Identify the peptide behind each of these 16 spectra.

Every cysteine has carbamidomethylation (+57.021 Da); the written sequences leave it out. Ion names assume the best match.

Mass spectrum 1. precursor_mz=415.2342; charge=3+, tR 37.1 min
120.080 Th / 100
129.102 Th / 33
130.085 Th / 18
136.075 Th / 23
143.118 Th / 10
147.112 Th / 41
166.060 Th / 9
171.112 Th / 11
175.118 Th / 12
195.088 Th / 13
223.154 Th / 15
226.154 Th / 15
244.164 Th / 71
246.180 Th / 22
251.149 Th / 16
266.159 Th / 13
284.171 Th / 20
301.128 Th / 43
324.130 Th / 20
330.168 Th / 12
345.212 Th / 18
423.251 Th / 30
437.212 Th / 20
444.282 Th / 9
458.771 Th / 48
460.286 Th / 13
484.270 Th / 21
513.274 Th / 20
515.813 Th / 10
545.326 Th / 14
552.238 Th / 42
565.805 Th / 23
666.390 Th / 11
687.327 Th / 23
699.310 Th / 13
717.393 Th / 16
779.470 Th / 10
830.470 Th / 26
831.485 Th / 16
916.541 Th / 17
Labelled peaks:
m/z 147.112: y1 +K
m/z 244.164: y2 +P
m/z 345.212: y3 +T
m/z 444.282: y4 +V
m/z 717.393: y6 +CI
m/z 830.470: y7 +L
m/z 484.270: y8^2+ +H
m/z 565.805: y9^2+ +Y
m/z 687.327: b5
m/z 129.102: y1-H2O
m/z 130.085: y1-NH3
m/z 226.154: y2-H2O
m/z 136.075: imm(Y)
Shortlist:
1. IYHLCIVTPK (99%)
Precursor mass error: +1.0 ppm
Taxon: Caenorhabditis elegans

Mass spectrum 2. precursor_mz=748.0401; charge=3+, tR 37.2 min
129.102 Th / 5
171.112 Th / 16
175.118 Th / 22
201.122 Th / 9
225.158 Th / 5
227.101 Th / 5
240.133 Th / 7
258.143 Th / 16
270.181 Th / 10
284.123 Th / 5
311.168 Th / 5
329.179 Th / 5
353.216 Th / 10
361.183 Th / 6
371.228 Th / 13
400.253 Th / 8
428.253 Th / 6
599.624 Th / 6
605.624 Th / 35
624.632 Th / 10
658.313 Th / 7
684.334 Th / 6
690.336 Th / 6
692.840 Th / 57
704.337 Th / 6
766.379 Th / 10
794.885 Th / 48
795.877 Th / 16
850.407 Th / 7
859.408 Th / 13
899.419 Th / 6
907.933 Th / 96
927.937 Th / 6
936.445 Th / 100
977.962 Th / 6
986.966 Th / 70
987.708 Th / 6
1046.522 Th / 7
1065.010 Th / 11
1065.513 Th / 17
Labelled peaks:
m/z 175.118: y1 +R
m/z 361.183: y3 +AD
m/z 690.336: y6 +SLE
m/z 692.840: y12^2+
m/z 766.379: y13^2+ +F
m/z 794.885: y14^2+ +G
m/z 859.408: y15^2+ +E
m/z 907.933: y16^2+ +P
m/z 936.445: y17^2+ +G
m/z 986.966: y18^2+ +T
m/z 658.313: y18^3+
m/z 1065.010: y20^2+ +GV
m/z 171.112: b2 +LG
m/z 270.181: b3 +V
m/z 371.228: b4 +T
m/z 428.253: b5 +G
m/z 899.419: y8-NH3
m/z 684.334: y12-NH3^2+
m/z 850.407: y15-H2O^2+
m/z 927.937: y17-NH3^2+
m/z 977.962: y18-H2O^2+
m/z 353.216: b4-H2O
m/z 400.253: a5
m/z 201.122: VT internal
m/z 227.101: PE internal
m/z 240.133: GVT-H2O internal
m/z 258.143: GVT internal
m/z 284.123: GPE internal
m/z 1065.513: y20^2+ iso1
Shortlist:
1. LGVTGPEGFPQSRPESLEADR (99%)
Precursor mass error: -1.8 ppm
Taxon: Caenorhabditis elegans

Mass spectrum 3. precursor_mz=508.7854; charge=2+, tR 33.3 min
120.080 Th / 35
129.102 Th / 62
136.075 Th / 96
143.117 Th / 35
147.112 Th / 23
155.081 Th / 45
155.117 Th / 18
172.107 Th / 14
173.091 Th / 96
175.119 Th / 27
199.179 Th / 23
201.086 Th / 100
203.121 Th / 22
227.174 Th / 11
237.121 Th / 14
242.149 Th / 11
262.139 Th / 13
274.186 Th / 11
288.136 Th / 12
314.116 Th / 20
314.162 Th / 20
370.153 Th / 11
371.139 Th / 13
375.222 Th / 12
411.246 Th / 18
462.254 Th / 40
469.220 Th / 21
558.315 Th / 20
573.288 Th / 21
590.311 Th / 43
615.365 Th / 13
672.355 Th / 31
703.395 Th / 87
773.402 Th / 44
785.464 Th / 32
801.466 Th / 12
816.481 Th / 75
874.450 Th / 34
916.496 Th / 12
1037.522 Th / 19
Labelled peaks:
m/z 147.112: y1 +K
m/z 262.139: y2 +D
m/z 375.222: y3 +L
m/z 462.254: y4 +S
m/z 590.311: y5 +Q
m/z 703.395: y6 +L
m/z 816.481: y7 +I
m/z 201.086: b2 +AE
m/z 129.102: y1-H2O
m/z 573.288: y5-NH3
m/z 173.091: a2
m/z 199.179: IL-CO internal
m/z 227.174: IL internal
m/z 242.149: LQ internal
Shortlist:
1. AEILQSLDK (99%)
Precursor mass error: +1.2 ppm
Taxon: Caenorhabditis elegans

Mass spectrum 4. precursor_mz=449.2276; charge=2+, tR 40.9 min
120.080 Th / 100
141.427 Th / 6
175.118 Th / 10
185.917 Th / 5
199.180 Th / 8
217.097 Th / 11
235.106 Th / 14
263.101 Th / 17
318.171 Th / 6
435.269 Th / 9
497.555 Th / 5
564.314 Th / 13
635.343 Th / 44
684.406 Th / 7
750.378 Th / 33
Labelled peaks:
m/z 175.118: y1 +R
m/z 435.269: y3 +LF
m/z 564.314: y4 +E
m/z 635.343: y5 +A
m/z 750.378: y6 +D
m/z 263.101: b2 +FD
m/z 235.106: a2
m/z 120.080: imm(F)
Shortlist:
1. FDAELFR (99%)
Precursor mass error: +1.6 ppm
Taxon: Caenorhabditis elegans

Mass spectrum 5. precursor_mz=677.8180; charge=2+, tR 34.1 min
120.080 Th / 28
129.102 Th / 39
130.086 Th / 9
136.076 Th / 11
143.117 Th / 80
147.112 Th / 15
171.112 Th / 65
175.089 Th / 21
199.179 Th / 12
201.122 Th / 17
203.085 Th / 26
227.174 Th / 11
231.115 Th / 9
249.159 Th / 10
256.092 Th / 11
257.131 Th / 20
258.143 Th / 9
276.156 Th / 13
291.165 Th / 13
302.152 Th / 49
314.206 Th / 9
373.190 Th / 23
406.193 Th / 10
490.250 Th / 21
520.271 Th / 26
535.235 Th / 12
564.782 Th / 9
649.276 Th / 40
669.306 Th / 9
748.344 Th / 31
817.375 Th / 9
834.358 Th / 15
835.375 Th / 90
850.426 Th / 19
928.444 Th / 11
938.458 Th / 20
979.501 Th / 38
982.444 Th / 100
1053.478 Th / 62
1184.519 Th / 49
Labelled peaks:
m/z 147.112: y1 +K
m/z 291.165: y3 +SG
m/z 406.193: y4 +D
m/z 535.235: y5 +E
m/z 649.276: y6 +N
m/z 748.344: y7 +V
m/z 835.375: y8 +S
m/z 982.444: y9 +F
m/z 1053.478: y10 +A
m/z 1184.519: y11 +M
m/z 171.112: b2 +AV
m/z 302.152: b3 +M
m/z 373.190: b4 +A
m/z 129.102: y1-H2O
m/z 130.086: y1-NH3
m/z 143.117: a2
m/z 669.306: p-NH3^2+
m/z 175.089: MA-CO internal
m/z 203.085: MA internal
m/z 231.115: VM internal
m/z 120.080: imm(F)
Shortlist:
1. AVMAFSVNEDSGK (99%)
Precursor mass error: -1.5 ppm
Taxon: Caenorhabditis elegans

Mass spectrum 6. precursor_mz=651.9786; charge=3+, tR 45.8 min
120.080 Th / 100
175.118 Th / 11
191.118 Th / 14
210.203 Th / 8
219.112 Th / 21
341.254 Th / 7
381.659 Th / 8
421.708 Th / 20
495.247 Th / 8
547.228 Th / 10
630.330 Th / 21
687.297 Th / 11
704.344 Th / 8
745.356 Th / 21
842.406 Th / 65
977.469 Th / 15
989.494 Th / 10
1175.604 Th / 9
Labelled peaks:
m/z 175.118: y1 +R
m/z 630.330: y5
m/z 745.356: y6 +D
m/z 842.406: y7 +P
m/z 421.708: y7^2+
m/z 989.494: y8 +F
m/z 495.247: y8^2+
m/z 219.112: b2 +AF
m/z 704.344: b7
m/z 687.297: b7-NH3
m/z 191.118: a2
m/z 120.080: imm(F)
Shortlist:
1. AFVNSNAFNFPDQNNVR (90%)
Precursor mass error: +0.5 ppm
Taxon: Caenorhabditis elegans

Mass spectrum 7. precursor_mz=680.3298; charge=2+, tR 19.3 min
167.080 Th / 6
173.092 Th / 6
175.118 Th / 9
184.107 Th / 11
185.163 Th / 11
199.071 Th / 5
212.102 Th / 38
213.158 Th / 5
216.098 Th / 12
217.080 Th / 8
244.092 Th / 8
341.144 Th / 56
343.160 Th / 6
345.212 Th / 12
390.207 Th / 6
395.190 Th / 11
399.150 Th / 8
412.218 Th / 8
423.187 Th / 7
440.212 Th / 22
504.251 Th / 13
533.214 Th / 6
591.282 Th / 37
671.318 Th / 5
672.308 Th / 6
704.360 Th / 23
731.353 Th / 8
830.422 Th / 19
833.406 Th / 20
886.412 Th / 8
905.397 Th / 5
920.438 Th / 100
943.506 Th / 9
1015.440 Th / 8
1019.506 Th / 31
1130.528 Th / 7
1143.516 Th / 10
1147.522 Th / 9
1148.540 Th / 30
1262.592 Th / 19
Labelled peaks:
m/z 345.212: y3 +PTK
m/z 731.353: y6 +QEE
m/z 830.422: y7 +V
m/z 943.506: y8 +I
m/z 886.412: b8
m/z 399.150: b4-H2O
m/z 173.092: a2
Shortlist:
1. EASEIVQEEPTK (90%)
Precursor mass error: -8.4 ppm
Taxon: Caenorhabditis elegans

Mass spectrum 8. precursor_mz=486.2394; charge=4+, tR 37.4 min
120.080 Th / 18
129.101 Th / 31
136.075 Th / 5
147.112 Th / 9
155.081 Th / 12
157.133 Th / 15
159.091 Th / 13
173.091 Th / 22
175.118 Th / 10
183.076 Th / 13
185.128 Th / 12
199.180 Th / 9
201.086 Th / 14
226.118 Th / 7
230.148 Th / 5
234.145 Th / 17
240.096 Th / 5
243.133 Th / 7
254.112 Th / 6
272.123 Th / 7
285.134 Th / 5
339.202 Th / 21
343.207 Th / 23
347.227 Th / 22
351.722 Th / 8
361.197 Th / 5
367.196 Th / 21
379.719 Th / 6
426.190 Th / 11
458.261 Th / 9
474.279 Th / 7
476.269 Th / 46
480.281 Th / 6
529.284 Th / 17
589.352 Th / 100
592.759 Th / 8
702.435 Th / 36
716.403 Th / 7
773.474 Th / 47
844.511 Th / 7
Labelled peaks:
m/z 175.118: y1 +R
m/z 343.207: y3 +PA
m/z 529.284: y4 +W
m/z 379.719: y6^2+ +TK
m/z 285.134: b2 +HF
m/z 426.190: b7^2+
m/z 592.759: b10^2+ +FAD
m/z 120.080: imm(F)
m/z 159.091: imm(W)
Shortlist:
1. HFDLSHNFADTKWPAR (90%)
Precursor mass error: +0.2 ppm
Taxon: Caenorhabditis elegans

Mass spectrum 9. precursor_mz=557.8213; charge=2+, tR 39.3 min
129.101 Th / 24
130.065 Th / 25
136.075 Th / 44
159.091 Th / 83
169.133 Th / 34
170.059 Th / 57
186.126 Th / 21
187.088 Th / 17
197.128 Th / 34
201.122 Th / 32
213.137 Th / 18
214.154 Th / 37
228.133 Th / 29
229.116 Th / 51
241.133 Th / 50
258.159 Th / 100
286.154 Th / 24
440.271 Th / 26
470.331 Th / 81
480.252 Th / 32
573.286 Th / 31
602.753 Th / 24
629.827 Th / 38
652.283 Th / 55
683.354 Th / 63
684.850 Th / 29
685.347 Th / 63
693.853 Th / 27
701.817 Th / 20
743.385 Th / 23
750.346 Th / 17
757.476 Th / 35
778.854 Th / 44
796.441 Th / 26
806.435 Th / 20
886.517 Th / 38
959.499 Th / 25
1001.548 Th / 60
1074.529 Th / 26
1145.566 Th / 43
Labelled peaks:
m/z 470.331: y4
m/z 757.476: y7 +STV
m/z 886.517: y8 +E
m/z 1001.548: y9 +D
m/z 229.116: b2 +ID
m/z 129.101: y1-H2O
m/z 201.122: a2
Shortlist:
1. IDESTVPLLK (90%)
Precursor mass error: -0.1 ppm
Taxon: Caenorhabditis elegans

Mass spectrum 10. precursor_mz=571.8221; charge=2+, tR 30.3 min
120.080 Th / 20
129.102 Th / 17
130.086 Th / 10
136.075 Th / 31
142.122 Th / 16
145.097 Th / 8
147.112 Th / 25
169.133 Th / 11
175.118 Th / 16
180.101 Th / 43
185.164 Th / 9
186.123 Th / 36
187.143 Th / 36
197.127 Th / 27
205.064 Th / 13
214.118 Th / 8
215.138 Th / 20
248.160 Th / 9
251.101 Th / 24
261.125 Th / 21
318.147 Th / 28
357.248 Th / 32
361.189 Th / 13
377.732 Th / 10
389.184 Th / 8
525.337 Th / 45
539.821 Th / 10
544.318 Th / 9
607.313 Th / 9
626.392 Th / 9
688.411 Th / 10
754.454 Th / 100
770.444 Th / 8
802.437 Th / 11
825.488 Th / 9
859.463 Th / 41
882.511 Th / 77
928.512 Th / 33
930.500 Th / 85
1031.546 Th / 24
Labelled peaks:
m/z 175.118: y1 +R
m/z 544.318: y4 +QIQ
m/z 754.454: y6 +PL
m/z 377.732: y6^2+
m/z 825.488: y7 +A
m/z 882.511: y8 +G
m/z 261.125: b2 +LM(+15.99)
m/z 318.147: b3 +G
m/z 389.184: b4 +A
m/z 197.127: b2-CH4SO
m/z 361.189: a4
m/z 539.821: p-CH4SO^2+
Shortlist:
1. LM(+15.99)GAPLQIQR (99%)
Precursor mass error: +1.6 ppm
Taxon: Caenorhabditis elegans

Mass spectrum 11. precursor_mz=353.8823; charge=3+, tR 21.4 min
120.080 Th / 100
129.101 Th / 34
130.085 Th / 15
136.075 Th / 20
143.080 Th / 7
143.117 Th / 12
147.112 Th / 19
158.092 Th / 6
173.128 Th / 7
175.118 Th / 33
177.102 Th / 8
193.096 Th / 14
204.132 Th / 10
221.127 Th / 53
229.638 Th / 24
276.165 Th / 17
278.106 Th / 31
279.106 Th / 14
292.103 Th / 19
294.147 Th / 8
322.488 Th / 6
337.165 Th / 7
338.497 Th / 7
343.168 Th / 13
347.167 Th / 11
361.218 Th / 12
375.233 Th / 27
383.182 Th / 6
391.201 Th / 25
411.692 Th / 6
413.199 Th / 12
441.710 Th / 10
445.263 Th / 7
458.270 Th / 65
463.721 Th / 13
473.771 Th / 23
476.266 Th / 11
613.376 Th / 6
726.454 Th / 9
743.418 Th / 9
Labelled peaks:
m/z 147.112: y1 +K
m/z 204.132: y2 +G
m/z 613.376: y6
m/z 726.454: y7 +I
m/z 445.263: y8^2+ +Y
m/z 473.771: y9^2+ +G
m/z 129.101: y1-H2O
m/z 130.085: y1-NH3
m/z 143.117: a2
m/z 136.075: imm(Y)
Shortlist:
1. LGYIRPGVGK (99%)
Precursor mass error: +1.3 ppm
Taxon: Caenorhabditis elegans

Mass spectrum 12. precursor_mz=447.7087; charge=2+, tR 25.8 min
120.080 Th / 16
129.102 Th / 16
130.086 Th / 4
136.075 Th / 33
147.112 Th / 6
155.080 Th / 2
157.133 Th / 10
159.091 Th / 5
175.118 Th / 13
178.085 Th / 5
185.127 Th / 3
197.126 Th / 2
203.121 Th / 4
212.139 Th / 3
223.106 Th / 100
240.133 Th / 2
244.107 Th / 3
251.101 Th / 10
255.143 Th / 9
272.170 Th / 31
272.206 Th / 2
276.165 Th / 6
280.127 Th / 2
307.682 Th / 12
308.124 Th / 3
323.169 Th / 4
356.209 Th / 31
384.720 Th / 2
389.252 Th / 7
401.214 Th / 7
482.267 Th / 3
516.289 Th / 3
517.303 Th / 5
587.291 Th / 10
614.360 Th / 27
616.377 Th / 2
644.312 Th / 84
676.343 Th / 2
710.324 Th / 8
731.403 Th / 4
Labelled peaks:
m/z 175.118: y1 +R
m/z 272.170: y2 +P
m/z 401.214: y3 +E
m/z 587.291: y4 +W
m/z 644.312: y5 +G
m/z 251.101: b2 +SY
m/z 308.124: b3 +G
m/z 255.143: y2-NH3
m/z 223.106: a2
m/z 280.127: a3
m/z 244.107: GW internal
m/z 136.075: imm(Y)
m/z 159.091: imm(W)
Shortlist:
1. SYGWEPR (99%)
Precursor mass error: -0.4 ppm
Taxon: Caenorhabditis elegans

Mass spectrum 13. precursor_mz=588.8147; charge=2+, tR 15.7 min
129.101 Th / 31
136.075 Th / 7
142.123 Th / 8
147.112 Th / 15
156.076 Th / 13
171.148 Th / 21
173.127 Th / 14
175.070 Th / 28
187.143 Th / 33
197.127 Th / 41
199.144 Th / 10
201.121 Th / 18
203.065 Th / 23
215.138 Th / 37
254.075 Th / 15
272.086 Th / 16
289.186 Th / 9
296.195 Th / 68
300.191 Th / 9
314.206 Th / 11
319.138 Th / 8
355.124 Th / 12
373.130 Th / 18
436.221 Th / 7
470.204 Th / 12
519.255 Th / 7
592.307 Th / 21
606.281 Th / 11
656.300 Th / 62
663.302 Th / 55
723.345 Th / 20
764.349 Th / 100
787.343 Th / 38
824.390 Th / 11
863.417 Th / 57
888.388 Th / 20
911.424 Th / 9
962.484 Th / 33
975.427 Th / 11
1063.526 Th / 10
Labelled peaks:
m/z 147.112: y1 +K
m/z 606.281: y6
m/z 663.302: y7 +G
m/z 764.349: y8 +T
m/z 863.417: y9 +V
m/z 962.484: y10 +V
m/z 1063.526: y11 +T
m/z 215.138: b2 +IT
m/z 314.206: b3 +V
m/z 129.101: y1-H2O
m/z 197.127: b2-H2O
m/z 296.195: b3-H2O
m/z 187.143: a2
m/z 171.148: VV-CO internal
m/z 173.127: TV-CO internal
m/z 199.144: VV internal
m/z 201.121: TV internal
m/z 300.191: TVV internal
Shortlist:
1. ITVVTGSGNNSK (99%)
Precursor mass error: +0.2 ppm
Taxon: Caenorhabditis elegans

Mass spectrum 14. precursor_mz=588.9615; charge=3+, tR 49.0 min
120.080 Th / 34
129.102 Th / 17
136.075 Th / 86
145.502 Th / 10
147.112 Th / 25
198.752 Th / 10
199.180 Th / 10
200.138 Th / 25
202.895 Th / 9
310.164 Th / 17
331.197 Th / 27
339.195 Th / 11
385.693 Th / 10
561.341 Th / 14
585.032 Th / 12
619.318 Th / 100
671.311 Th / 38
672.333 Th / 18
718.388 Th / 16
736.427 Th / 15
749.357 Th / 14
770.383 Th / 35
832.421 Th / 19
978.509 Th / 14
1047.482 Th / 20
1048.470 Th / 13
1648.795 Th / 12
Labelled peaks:
m/z 619.318: y5
m/z 310.164: y5^2+
m/z 718.388: y6 +V
m/z 832.421: y7 +N
m/z 671.311: b6
m/z 770.383: b7 +V
m/z 385.693: b7^2+
m/z 1047.482: b9 +YN
m/z 120.080: imm(F)
m/z 136.075: imm(Y)
Shortlist:
1. HSGFLEVYNVPEFAR (90%)
Precursor mass error: -0.3 ppm

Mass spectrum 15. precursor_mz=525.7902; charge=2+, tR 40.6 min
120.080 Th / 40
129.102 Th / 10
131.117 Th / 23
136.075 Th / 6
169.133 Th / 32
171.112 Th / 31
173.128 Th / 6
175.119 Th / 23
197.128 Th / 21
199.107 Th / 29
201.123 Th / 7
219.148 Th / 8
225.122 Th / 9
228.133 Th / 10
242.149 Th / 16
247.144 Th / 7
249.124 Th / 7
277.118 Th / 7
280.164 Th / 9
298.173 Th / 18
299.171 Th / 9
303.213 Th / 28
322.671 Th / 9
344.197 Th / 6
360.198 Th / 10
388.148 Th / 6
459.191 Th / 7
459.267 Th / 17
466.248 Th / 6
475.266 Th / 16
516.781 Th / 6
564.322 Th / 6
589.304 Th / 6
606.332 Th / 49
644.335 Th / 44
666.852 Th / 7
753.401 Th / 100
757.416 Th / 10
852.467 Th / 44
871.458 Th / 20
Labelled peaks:
m/z 175.119: y1 +R
m/z 360.198: y3 +AN
m/z 459.267: y4 +V
m/z 606.332: y5 +F
m/z 753.401: y6 +F
m/z 852.467: y7 +V
m/z 475.266: y8^2+ +P
m/z 199.107: b2 +TP
m/z 298.173: b3 +V
m/z 589.304: y5-NH3
m/z 280.164: b3-H2O
m/z 171.112: a2
m/z 516.781: p-H2O^2+
m/z 169.133: PV-CO internal
m/z 197.128: PV internal
m/z 219.148: VF-CO internal
m/z 247.144: VF internal
m/z 344.197: PVF internal
m/z 120.080: imm(F)
Shortlist:
1. TPVFFVANR (99%)
Precursor mass error: +0.0 ppm
Taxon: Caenorhabditis elegans

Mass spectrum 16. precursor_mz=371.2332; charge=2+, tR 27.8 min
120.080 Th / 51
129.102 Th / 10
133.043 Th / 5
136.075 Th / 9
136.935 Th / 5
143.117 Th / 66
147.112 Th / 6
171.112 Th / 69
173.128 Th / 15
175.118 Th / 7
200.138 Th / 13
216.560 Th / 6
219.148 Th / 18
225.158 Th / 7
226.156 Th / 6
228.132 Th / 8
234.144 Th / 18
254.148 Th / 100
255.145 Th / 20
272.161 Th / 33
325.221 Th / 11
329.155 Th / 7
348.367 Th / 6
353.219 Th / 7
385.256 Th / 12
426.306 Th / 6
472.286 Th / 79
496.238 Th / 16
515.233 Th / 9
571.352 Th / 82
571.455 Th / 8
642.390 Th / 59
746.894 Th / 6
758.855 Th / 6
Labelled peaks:
m/z 175.118: y1 +R
m/z 385.256: y3 +LP
m/z 472.286: y4 +S
m/z 571.352: y5 +V
m/z 642.390: y6 +A
m/z 171.112: b2 +VA
m/z 255.145: y2-NH3
m/z 228.132: y4-NH3^2+
m/z 143.117: a2
Shortlist:
1. VAVSLPR (98%)
Precursor mass error: -3.5 ppm
Taxon: Caenorhabditis elegans

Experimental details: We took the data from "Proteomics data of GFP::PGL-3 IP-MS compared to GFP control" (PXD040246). In terms of species, the sample is from Caenorhabditis elegans. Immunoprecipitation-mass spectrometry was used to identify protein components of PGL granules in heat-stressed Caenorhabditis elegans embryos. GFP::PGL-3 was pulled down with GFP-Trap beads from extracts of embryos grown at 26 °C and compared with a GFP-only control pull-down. Sample details: material: embryos; treatment: heat stress (26 °C); extract: GFP-Trap immunoprecipitation. The protease used was trypsin. Spectra were recorded on Orbitrap Exploris 480 using HCD fragmentation.